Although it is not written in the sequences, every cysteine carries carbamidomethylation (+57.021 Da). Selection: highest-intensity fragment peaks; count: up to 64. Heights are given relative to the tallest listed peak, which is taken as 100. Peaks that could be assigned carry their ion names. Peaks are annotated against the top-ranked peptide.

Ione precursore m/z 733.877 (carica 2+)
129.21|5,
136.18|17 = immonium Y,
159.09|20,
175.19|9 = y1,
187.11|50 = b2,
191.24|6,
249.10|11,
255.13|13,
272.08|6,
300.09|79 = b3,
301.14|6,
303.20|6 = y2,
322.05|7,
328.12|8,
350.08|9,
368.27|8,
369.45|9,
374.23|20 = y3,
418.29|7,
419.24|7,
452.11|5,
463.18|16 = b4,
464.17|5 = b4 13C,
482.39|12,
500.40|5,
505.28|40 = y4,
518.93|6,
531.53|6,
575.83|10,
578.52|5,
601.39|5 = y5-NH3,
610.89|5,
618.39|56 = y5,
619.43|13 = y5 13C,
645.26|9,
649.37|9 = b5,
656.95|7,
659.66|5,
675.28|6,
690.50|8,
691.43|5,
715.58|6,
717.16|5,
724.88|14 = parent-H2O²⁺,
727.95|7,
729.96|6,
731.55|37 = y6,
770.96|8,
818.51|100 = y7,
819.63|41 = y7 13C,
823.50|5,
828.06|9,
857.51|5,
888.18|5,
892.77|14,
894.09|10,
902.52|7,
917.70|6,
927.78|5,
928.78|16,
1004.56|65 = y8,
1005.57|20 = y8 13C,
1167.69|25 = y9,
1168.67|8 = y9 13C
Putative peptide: DALYWSILMAQR [high, 99%]
Modified residues: none
Calculated mass: 1465.7388 Da
Matched intensity: 66%
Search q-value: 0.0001
Residues the ladder does not order: D1-A2

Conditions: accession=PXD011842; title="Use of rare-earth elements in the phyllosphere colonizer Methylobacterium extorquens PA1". The sample derives from Methylorubrum extorquens PA1. Recorded for this sample: strain: PA1; material: bacterial cells. The proteins were cleaved with trypsin. Fragmentation by HCD; spectra measured on Orbitrap Fusion. Expect fragment mass errors of up to 0.5 m/z.